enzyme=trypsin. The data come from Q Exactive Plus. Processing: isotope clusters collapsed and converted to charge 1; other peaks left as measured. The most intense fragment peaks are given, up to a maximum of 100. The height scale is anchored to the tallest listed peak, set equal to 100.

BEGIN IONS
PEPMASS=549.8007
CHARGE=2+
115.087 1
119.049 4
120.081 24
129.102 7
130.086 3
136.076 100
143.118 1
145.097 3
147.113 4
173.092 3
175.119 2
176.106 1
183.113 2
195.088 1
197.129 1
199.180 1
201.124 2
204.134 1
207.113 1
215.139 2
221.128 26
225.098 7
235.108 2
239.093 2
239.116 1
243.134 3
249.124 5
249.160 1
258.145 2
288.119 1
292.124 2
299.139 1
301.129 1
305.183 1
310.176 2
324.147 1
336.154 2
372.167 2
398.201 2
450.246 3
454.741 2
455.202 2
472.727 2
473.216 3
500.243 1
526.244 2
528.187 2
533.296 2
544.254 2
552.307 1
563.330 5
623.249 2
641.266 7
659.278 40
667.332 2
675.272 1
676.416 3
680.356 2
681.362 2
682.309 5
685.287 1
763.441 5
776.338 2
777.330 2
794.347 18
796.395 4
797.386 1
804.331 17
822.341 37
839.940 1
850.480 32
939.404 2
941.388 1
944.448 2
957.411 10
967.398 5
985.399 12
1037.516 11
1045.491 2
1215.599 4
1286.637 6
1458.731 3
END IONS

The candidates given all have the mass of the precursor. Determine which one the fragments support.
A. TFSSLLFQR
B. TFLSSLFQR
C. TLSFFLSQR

Pick A, TFSSLLFQR. b and y ions matched to peaks: 8 for A, 5 for B and 2 for C.

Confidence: firm, 99%
Fragment matches: 120.08 F immonium, 175.12 y1, 221.13 a2, 249.12 b2, 336.15 b3, 450.25 y3, 563.33 y4, 676.42 y5, 763.44 y6, 850.48 y7